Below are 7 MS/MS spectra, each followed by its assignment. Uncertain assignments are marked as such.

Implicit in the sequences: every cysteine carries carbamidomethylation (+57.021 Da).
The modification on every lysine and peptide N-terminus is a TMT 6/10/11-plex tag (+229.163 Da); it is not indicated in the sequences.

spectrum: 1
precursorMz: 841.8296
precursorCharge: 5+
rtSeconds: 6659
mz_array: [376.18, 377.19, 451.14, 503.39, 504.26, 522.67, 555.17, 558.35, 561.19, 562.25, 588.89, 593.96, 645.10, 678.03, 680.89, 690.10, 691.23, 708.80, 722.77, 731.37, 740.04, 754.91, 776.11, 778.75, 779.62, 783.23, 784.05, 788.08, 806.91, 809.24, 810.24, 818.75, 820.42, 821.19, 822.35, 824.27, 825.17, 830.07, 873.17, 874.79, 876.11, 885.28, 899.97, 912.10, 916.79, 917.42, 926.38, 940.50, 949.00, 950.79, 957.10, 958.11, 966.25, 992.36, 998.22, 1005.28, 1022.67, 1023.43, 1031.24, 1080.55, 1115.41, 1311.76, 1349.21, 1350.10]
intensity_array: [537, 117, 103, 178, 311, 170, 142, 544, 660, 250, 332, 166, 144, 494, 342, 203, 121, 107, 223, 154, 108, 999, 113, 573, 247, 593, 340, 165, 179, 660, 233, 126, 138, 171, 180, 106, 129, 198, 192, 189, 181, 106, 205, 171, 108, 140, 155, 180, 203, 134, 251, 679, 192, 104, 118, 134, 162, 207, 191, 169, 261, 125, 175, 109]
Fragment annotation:
- 376.18: y1
- 504.26: y2
- 558.35: y9(2+)
- 561.19: y3
- 562.25: y3 iso1
- 593.96: y10(2+)
- 678.03: y12(2+)
- 680.89: b11(2+)
- 690.10: y4
- 754.91: y14(2+)
- 783.23: y15(2+)
- 809.24: b5
- 810.24: b5 iso1
- 822.35: precursor-H3PO4(5+)
- 1023.43: y19(2+)
- 1080.55: b19(2+)
- 1115.41: y9
- 1349.21: b24(2+)
Candidate sequences:
1. FFVSVPGNVLATLNGSVLDS[+79.9663]PSEGPGPAAPAADAEGQK: leaning, 70%
2. FFVSVPGNVLATLNGSVLDSPS[+79.9663]EGPGPAAPAADAEGQK: doubtful, 15%
3. none of these: doubtful, 15%

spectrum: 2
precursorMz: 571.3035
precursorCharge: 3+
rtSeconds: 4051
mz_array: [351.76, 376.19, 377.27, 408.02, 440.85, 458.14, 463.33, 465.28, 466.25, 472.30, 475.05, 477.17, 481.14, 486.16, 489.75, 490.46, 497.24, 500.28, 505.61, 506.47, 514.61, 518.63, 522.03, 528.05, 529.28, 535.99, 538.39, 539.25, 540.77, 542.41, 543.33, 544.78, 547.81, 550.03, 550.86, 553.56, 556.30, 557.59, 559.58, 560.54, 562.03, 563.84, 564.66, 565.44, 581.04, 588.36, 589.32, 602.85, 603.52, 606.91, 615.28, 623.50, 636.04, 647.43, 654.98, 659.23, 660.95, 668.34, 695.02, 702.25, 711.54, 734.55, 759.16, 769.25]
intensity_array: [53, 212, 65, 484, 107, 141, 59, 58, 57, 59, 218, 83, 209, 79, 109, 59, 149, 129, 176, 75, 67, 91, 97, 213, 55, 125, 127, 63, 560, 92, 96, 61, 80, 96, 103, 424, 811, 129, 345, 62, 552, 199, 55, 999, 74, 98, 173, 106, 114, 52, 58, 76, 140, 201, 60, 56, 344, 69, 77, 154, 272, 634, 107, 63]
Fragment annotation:
- 472.30: b2-H2O
- 477.17: y9(2+)
- 490.46: b2
- 562.03: y11(2+)
- 565.44: precursor-H2O(3+)
- 589.32: b3
Candidate sequences:
1. LFVIGGSNNDAGYR: confident, 98%

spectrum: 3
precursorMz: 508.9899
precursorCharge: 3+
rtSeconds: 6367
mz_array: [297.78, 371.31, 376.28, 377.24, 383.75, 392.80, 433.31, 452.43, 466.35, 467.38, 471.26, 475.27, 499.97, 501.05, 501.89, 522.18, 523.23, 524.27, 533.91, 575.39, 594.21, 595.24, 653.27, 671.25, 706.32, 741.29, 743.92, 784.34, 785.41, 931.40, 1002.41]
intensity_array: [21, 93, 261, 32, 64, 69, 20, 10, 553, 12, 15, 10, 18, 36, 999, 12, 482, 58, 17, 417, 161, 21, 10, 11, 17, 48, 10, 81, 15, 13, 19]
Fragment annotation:
- 297.78: y3(2+)
- 371.31: y4(2+)
- 376.28: y1
- 377.24: y1 iso1
- 383.75: b6-H2O(2+)
- 392.80: b6(2+)
- 466.35: b7(2+)
- 501.89: b8(2+)
- 523.23: y2
- 524.27: y2 iso1
- 575.39: b9(2+)
- 594.21: y3
- 595.24: y3 iso1
- 671.25: b5
- 741.29: y4
- 784.34: b6
- 785.41: b6 iso1
- 931.40: b7
Candidate sequences:
1. GLLASLFAFK: confident, 99%

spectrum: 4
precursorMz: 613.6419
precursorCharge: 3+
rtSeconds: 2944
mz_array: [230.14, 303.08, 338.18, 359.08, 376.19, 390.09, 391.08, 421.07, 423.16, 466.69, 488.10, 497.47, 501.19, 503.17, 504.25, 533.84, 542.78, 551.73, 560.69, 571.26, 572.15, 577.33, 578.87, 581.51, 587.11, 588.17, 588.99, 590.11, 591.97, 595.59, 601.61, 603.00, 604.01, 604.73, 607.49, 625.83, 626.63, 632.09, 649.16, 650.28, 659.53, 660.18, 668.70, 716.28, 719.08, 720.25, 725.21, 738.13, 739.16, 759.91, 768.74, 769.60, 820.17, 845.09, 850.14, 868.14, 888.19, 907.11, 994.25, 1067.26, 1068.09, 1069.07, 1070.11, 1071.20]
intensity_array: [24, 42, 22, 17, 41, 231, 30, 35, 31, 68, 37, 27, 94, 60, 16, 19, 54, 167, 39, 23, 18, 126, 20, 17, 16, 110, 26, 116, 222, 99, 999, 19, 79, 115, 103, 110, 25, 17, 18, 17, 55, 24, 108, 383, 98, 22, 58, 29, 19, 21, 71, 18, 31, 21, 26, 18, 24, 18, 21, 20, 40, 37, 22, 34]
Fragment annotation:
- 390.09: y3
- 391.08: y3 iso1
- 466.69: b7(2+)
- 501.19: b3
- 503.17: y4
- 504.25: y4 iso1
- 551.73: b9-H2O(2+)
- 560.69: b9(2+)
- 588.17: b4
- 588.99: b4 iso1
- 590.11: y5
- 607.49: precursor-H2O(3+)
- 668.70: b11(2+)
- 716.28: b12-H2O(2+)
- 719.08: y6
- 720.25: y6 iso1
- 725.21: b12(2+)
- 768.74: b13(2+)
Candidate sequences:
1. TVASPCSSTESLSQR: confident, 99%

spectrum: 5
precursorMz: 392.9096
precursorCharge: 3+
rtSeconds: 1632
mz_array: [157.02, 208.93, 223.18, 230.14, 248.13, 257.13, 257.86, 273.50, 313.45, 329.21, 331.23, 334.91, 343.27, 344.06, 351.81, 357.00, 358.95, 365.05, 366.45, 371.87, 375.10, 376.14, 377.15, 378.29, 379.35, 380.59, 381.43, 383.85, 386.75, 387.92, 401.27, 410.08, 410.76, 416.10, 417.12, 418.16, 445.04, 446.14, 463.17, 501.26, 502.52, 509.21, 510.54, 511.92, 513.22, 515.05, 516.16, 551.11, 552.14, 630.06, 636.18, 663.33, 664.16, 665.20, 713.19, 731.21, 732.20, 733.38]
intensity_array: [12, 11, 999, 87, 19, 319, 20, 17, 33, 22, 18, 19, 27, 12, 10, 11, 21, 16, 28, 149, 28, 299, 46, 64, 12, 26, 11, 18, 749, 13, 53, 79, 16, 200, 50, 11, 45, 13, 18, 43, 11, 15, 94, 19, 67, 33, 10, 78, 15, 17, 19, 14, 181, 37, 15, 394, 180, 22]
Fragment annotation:
- 223.18: b3(2+)
- 376.14: y1
- 377.15: y1 iso1
- 386.75: precursor-H2O(3+)
- 410.08: y5(2+)
- 416.10: y2-NH3
- 445.04: b3
- 446.14: b3 iso1
Candidate sequences:
1. GASWLGK: fairly confident, 90%

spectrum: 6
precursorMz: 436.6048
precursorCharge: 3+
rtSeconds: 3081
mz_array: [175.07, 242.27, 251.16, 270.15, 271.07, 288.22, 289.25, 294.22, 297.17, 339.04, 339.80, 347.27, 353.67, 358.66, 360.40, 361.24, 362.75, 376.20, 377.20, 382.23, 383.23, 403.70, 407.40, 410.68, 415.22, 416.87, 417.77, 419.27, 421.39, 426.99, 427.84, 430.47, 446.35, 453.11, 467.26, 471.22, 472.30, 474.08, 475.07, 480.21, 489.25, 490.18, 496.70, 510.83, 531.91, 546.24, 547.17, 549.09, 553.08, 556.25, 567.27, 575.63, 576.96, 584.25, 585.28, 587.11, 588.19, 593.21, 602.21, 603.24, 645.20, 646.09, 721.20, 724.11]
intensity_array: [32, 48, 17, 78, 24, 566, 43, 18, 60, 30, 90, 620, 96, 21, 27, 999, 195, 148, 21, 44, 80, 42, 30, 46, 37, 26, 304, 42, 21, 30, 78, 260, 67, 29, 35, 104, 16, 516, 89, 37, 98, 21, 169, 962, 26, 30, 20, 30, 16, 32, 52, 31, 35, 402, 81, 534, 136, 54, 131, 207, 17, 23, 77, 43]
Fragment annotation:
- 175.07: y1
- 288.22: y2
- 353.67: y6-H2O(2+)
- 361.24: b4(2+)
- 362.75: y6(2+)
- 417.77: b5(2+)
- 419.27: y7(2+)
- 430.47: precursor-H2O(3+)
- 471.22: b2
- 472.30: b2 iso1
- 474.08: y4
- 475.07: y4 iso1
- 510.83: b7(2+)
- 556.25: a3
- 584.25: b3
- 585.28: b3 iso1
- 587.11: y5
- 588.19: y5 iso1
- 721.20: b4
Candidate sequences:
1. LQLHLGEIR: confident, 99%

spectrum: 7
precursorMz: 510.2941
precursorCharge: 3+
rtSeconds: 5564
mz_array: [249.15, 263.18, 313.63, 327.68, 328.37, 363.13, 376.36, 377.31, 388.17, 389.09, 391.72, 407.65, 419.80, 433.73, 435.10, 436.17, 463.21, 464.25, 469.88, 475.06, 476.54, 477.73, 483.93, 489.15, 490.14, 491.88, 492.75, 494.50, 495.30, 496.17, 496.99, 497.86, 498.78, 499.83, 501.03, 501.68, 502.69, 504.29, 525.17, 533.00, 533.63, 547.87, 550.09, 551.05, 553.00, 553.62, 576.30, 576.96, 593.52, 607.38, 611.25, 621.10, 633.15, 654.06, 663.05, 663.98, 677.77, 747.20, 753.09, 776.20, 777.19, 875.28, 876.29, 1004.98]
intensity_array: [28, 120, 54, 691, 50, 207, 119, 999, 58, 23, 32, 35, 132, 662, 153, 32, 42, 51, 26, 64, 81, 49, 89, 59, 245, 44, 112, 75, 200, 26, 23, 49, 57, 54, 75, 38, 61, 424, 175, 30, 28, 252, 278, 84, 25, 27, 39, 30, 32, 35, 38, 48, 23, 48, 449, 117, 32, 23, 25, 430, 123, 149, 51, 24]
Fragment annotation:
- 263.18: b3(2+)
- 327.68: b4(2+)
- 377.31: b5(2+)
- 388.17: b2
- 433.73: b6(2+)
- 435.10: y3
- 436.17: y3 iso1
- 490.14: b7(2+)
- 502.69: y8(2+)
- 504.29: precursor-H2O(3+)
- 525.17: b3
- 547.87: b8(2+)
- 550.09: y4
- 551.05: y4 iso1
- 621.10: b9(2+)
- 654.06: b4
- 663.05: y5
- 663.98: y5 iso1
- 677.77: b10(2+)
- 753.09: b5
- 776.20: y6
- 777.19: y6 iso1
- 875.28: y7
- 876.29: y7 iso1
Candidate sequences:
1. SAHEVILDFIR: confident, 99%

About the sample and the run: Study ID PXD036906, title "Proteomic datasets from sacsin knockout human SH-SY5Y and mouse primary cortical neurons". The origin of the sample is Mus musculus. Digestion of the proteins employed trypsin. Frag. method: CID. The fragment scans are low resolution (about ±0.5 m/z).